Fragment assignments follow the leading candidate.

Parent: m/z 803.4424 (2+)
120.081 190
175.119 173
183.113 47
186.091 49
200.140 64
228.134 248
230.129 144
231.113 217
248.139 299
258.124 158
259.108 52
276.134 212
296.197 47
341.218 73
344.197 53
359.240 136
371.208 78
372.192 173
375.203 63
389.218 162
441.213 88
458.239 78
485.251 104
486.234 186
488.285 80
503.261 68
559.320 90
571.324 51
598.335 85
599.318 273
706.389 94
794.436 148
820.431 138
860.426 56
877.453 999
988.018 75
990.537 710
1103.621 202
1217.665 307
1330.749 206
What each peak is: 175.119 [y1 +R], 359.240 [y3 +AL], 488.285 [y4 +E], 559.320 [y5 +A], 706.389 [y6 +F], 820.431 [y7 +N], 877.453 [y8 +G], 990.537 [y9 +L], 1103.621 [y10 +L], 1217.665 [y11 +N], 1330.749 [y12 +L], 276.134 [b2 +QF], 389.218 [b3 +L], 503.261 [b4 +N], 860.426 [y8-17], 258.124 [b2-18], 259.108 [b2-17], 371.208 [b3-18], 372.192 [b3-17], 485.251 [b4-18], 486.234 [b4-17], 598.335 [b5-18], 599.318 [b5-17], 248.139 [a2], 794.436 [precursor-18^2], 200.140 [internal LN-28], 228.134 [internal LN], 341.218 [internal LNL], 375.203 [internal FLN], 120.081 [imm(F)]
ID: QFLNLLGNFAEALR, high
Modified residues: none | Elemental formula: C74H116N20O20 | Theoretical neutral mass: 1604.8675 Da | Precursor error: +1.7 ppm | Matched intensity: 87% | Bond coverage: 11 of 13 | Taxon: Dicentrarchus labrax | Measured neutral mass: 1604.870 Da | Stretches of unproven order: Q1-F2, A12-L13

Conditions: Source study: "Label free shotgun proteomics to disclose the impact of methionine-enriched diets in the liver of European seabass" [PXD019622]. The sample material stems from Dicentrarchus labrax. The digestion used trypsin. Instrument = Q Exactive.